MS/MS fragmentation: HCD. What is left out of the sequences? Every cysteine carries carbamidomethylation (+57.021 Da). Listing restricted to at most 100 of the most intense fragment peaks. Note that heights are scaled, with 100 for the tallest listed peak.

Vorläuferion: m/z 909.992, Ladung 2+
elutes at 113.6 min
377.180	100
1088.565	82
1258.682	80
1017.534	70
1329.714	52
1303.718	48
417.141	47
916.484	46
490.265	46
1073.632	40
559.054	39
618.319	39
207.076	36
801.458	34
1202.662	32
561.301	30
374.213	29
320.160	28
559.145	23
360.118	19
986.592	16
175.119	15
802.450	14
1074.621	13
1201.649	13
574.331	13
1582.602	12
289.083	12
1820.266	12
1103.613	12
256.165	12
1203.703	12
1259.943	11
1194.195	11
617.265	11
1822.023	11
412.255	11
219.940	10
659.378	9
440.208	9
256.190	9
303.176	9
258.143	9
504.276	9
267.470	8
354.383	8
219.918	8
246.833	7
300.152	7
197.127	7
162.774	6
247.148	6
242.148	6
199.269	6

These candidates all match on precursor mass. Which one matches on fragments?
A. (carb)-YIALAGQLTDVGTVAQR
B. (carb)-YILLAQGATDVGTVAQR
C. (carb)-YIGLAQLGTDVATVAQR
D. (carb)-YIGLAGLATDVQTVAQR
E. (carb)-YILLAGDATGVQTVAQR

D

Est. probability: 99%
Labelled peaks: 175.119 (y1), 207.076 (b1), 242.148 (int. GLA), 303.176 (y2), 320.160 (b2), 374.213 (y3), 377.180 (b3), 490.265 (b4), 561.301 (b5), 574.331 (y5), 618.319 (b6), 801.458 (y7), 802.450 (b8), 916.484 (y8), 1017.534 (y9), 1088.565 (y10), 1201.649 (y11), 1258.682 (y12), 1329.714 (y13)